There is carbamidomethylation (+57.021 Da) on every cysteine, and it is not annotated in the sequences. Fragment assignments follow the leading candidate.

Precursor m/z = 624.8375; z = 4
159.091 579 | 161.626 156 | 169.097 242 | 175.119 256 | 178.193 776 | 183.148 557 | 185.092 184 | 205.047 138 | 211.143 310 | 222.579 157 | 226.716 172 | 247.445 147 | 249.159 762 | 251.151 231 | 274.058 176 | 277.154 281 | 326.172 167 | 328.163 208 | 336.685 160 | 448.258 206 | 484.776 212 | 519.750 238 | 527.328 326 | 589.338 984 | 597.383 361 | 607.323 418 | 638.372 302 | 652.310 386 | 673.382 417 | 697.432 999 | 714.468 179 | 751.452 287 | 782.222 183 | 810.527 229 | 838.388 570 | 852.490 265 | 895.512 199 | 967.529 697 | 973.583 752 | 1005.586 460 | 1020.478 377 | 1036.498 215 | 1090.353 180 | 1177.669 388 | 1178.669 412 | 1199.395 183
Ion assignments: 175.119 [y1 +R], 638.372 [y5], 751.452 [y6 +I], 852.490 [y7 +T], 967.529 [y8 +D], 1177.669 [y10 +PL], 589.338 [y10++], 673.382 [y12++ +PA], 251.151 [b2 +IH], 652.310 [b6], 838.388 [b7 +W], 519.750 [b9++ +VT], 1020.478 [b9-H2O], 326.172 [int(PLD)], 159.091 [immonium W], 1178.669 [y10 isotope]
Call: IHSEGQWVTLPAPLDTINVHLR (confidence 0.99)
Modifications: none | Chemical formula: C113H178N32O32 | Theoretical neutral mass: 2495.3285 Da | Precursor error: -3.0 ppm | Share of listed intensity explained: 41% | Cleavages seen: 11 of 21 | Protein: Lysosomal alpha-glucosidase (GAA, P10253) | Species: Homo sapiens | Cleavage: one end was not made by the enzyme

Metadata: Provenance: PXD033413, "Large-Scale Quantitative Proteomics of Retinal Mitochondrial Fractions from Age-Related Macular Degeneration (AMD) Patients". Sample from Homo sapiens. Experimental condition: material: retinal pigment epithelium, organelle-enriched fraction; clinical group: early AMD (Minnesota Grading System stage 2). For digestion, trypsin was used. The measurements were made on Orbitrap Fusion Lumos.